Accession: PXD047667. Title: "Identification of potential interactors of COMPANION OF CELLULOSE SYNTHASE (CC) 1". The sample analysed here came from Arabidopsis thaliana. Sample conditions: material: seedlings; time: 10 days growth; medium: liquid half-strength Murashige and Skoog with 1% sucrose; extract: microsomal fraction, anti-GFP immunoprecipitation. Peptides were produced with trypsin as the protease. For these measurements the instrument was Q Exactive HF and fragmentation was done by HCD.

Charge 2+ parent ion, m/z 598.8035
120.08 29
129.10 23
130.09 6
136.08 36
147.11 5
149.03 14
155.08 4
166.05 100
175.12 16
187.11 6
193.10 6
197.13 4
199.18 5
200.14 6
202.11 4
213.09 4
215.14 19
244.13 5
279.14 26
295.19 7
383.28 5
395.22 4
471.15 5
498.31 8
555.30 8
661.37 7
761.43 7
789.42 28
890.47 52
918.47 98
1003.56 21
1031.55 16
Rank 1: LLRDYQELM[Oxidation]
Conf.: 99%
Modified residues: oxidation on M9
Monoisotopic mass: 1195.5907 Da
Mass error: +1.5 ppm
Precursor neutral mass: 1195.592 Da
Cleavage: one end was not made by the enzyme
Order not fixed by the main ion series: L1-R3
Ion assignments: 166.05 -> y1; 918.47 -> b7; 890.47 -> a7; 136.08 -> imm(Y); 789.42 -> b6; 279.14 -> y2; 1003.56 -> a8; 215.14 -> y2-64; 1031.55 -> b8; 498.31 -> b4; 761.43 -> a6; 661.37 -> b5; 199.18 -> a2; 383.28 -> b3; 395.22 -> b6^2+